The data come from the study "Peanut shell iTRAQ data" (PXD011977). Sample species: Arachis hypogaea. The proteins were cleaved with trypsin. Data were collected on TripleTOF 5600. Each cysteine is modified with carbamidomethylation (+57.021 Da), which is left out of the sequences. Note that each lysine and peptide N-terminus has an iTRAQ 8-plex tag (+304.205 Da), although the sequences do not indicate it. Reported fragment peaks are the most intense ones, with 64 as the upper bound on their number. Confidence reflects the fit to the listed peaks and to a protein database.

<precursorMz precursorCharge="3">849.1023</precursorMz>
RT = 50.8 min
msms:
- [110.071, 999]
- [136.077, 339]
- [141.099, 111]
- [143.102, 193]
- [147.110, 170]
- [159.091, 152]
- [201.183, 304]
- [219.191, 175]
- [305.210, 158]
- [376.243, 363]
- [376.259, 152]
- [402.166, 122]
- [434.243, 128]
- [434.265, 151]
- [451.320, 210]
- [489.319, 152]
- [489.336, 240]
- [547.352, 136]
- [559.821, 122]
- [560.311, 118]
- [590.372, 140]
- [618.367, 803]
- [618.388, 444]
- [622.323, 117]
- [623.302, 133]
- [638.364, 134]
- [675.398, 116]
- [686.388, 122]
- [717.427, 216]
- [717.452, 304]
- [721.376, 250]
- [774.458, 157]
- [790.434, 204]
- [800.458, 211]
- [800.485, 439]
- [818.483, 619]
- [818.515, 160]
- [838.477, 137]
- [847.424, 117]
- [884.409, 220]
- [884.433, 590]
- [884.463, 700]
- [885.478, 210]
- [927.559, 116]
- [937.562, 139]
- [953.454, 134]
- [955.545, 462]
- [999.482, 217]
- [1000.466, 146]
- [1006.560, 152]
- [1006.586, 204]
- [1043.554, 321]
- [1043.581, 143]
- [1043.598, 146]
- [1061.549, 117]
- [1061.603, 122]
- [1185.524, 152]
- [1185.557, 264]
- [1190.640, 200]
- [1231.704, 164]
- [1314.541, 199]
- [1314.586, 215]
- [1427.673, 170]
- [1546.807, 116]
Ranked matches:
* ALEVTHYLEGEN[Deamidated]YVFWGGR | high, 99%
Mods: deamidation on N12
Mass error: +10.2 ppm
Intensity explained: 47%
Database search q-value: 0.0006
Precursor neutral mass: 2544.285 Da
Order taken from the database: G10-E11, V14-R19
Labelled peaks: 721.376 y(6); 884.433 y(7); 999.482 y(8); 1185.524 y(10); 1314.586 y(11); 1427.673 y(12); 376.243 b(1); 489.336 b(2); 618.367 b(3); 717.452 b(4); 818.483 b(5); 955.545 b(6); 559.821 b(7)++; 1231.704 b(8); 1546.807 b(11); 800.485 b(5)-H2O; 590.372 a(3); 927.559 a(6); 110.071 imm. H; 136.077 imm. Y; 159.091 imm. W